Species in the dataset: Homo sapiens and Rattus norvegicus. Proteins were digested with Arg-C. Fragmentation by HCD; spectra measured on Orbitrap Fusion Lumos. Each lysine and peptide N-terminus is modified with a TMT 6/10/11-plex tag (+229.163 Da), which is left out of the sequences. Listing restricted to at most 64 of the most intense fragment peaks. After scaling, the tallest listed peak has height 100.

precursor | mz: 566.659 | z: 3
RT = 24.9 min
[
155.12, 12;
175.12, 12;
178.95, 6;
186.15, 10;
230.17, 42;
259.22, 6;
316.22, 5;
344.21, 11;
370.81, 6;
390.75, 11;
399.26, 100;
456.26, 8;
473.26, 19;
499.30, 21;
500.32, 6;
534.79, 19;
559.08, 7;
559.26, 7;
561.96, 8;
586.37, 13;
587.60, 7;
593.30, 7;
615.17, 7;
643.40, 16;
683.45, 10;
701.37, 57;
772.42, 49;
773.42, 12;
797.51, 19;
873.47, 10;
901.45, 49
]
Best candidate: NEIDAEPPAKR, probability 95%
Elemental formula: C68[13C]8H126N18[15N]2O23
Intensity explained: 62%
Bonds covered: 5 of 10
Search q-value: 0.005
Protein match: Ribosome biogenesis protein BRX1 homolog (BRIX1, Q8TDN6)
Location: 22-32
Precursor neutral mass: 1696.955 Da
Residues the ladder does not order: I3-D4, A5-E6, P7-K10
Explained peaks: 399.26 y5++ | 701.37 b4 | 901.45 b6 | 230.17 intact tag | 499.30 y7++ | 797.51 y5 | 473.26 b2 | 175.12 y1 | 344.21 b1 | 390.75 y5-NH3++ | 683.45 y4-NH3 | 316.22 a1